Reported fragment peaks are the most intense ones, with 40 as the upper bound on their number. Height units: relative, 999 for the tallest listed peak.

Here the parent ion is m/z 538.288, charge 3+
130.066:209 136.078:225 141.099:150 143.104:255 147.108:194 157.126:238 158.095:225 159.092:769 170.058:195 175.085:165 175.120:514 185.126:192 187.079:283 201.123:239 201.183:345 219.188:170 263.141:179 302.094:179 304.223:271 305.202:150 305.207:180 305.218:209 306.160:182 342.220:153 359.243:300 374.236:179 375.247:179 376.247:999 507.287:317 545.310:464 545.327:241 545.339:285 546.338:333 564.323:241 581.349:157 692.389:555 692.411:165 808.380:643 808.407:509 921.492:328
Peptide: [iTRAQ8plex]-AMGEDLFWAIR [99%]
Modified residues: an iTRAQ 8-plex tag on the N-terminus; Chemical formula: C67[13C]7H113N18[15N]O19S; Share of listed intensity explained: 40%; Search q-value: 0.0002; Observed mass: 1611.842 Da
Fragment ions:
mz,ion
158.095,y1-NH3
159.092,imm W
175.120,y1
342.220,y3-NH3
359.243,y3
376.247,b1
507.287,b2
545.327,y4
692.389,y5
808.380,b5

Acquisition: The sample was sourced from Arachis hypogaea. The sample was digested using trypsin. Acquisition instrument: TripleTOF 5600.